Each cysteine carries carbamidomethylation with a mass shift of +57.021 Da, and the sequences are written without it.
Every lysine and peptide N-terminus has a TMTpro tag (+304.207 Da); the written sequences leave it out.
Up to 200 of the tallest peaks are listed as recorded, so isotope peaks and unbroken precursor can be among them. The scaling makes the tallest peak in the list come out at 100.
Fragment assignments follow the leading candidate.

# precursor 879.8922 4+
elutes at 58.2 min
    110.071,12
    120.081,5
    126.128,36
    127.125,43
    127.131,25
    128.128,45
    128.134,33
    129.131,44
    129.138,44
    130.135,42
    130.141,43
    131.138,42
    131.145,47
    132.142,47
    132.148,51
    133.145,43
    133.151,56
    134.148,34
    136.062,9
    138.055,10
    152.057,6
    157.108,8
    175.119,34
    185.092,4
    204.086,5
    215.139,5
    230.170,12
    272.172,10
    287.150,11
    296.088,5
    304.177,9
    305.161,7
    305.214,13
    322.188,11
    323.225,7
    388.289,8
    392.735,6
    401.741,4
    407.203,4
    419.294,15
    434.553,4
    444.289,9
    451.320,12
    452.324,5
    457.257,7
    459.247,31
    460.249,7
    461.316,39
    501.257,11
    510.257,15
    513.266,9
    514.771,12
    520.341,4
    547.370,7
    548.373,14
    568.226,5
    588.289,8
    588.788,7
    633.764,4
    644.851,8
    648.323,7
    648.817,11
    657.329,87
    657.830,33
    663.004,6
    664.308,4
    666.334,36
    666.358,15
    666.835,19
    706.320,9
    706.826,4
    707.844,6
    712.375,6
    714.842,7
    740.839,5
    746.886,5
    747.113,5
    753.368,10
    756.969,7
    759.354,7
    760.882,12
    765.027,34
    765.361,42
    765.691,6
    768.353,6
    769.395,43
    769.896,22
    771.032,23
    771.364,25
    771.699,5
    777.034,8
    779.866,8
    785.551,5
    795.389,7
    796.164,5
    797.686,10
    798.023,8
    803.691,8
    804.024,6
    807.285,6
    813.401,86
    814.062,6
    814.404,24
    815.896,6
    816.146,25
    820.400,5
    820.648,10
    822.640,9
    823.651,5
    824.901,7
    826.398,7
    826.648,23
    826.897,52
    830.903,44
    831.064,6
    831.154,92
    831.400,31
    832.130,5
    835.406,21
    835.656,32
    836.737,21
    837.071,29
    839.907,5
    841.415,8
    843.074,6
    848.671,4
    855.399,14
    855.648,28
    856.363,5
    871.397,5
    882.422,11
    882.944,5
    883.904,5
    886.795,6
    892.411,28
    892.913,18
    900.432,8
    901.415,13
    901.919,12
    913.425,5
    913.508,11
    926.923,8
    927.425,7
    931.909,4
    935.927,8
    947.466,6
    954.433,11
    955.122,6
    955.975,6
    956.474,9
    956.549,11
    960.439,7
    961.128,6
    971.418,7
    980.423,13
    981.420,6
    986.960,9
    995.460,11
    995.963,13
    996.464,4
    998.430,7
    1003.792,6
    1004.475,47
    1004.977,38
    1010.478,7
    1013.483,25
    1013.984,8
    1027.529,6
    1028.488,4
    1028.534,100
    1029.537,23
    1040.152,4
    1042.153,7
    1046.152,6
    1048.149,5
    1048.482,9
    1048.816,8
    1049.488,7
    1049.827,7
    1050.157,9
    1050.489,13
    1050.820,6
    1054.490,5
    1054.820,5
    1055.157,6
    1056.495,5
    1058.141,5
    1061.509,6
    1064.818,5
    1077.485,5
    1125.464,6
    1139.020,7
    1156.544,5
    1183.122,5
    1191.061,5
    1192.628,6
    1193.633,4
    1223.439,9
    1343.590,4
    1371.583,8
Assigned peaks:
| m/z | ion |
|---|---|
| 110.07 | immonium H |
| 120.08 | immonium F |
| 126.13 | reporter ion |
| 127.13 | reporter ion |
| 127.13 | reporter ion |
| 128.13 | reporter ion |
| 128.13 | reporter ion |
| 129.13 | reporter ion |
| 129.14 | reporter ion |
| 130.14 | reporter ion |
| 130.14 | reporter ion |
| 131.14 | reporter ion |
| 131.15 | reporter ion |
| 132.14 | reporter ion |
| 132.15 | reporter ion |
| 133.15 | reporter ion |
| 133.15 | reporter ion |
| 134.15 | reporter ion |
| 157.11 | y1-H2O |
| 175.12 | y1 |
| 304.18 | y2-H2O |
| 305.16 | y2-NH3 |
| 305.21 | tag ion |
| 322.19 | y2 |
| 392.74 | b4^2+ |
| 407.20 | y6^2+ |
| 457.26 | b5^2+ |
| 459.25 | y3 |
| 460.25 | y3 isotope |
| 461.32 | b1 |
| 514.77 | b6^2+ |
| 568.23 | int. PPEED |
| 588.29 | y4 |
| 657.33 | y10-H3PO4^2+ |
| 657.83 | y10-H3PO4^2+ isotope |
| 664.31 | b13^3+ |
| 666.36 | b8^2+ |
| 706.32 | y10^2+ |
| 706.83 | y10^2+ isotope |
| 714.84 | y11-H3PO4^2+ |
| 769.40 | b10-H3PO4^2+ |
| 769.90 | b10-H3PO4^2+ isotope |
| 795.39 | y6-H2O |
| 813.40 | y6 |
| 814.40 | y6 isotope |
| 855.40 | p-H3PO4^4+ |
| 855.65 | p-H3PO4^4+ isotope |
| 882.42 | y7-H3PO4 |
| 892.41 | y14-H3PO4^2+ |
| 892.91 | y14-H3PO4^2+ isotope |
| 913.51 | b5 |
| 1004.48 | b14-H3PO4^2+ |
| 1004.98 | b14-H3PO4^2+ isotope |
| 1010.48 | y8-H3PO4 |
| 1028.53 | b6 |
| 1029.54 | b6 isotope |
Matches:
1. RPPEEDFRHS(+79.97)PEEDFRQS(+79.97)PQEHFR - firm
Calculated mass: 3515.5370 Da; Precursor error: +0.8 ppm; Bonds covered: 12 of 23; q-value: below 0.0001; Source protein: RNA-binding protein 12B (RBM12B, Q8IXT5); Measured neutral mass: 3515.540 Da; Order not shown by the fragments: P2-E4, F7-R8, H9-E13, F15-S18, P19-Q20

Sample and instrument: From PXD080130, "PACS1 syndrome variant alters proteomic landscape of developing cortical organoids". Biological source: Homo sapiens. Sample conditions: material: cortical organoids. Protease for the digest: trypsin. The measurements used Orbitrap Fusion Lumos as the mass spectrometer and HCD for fragmentation.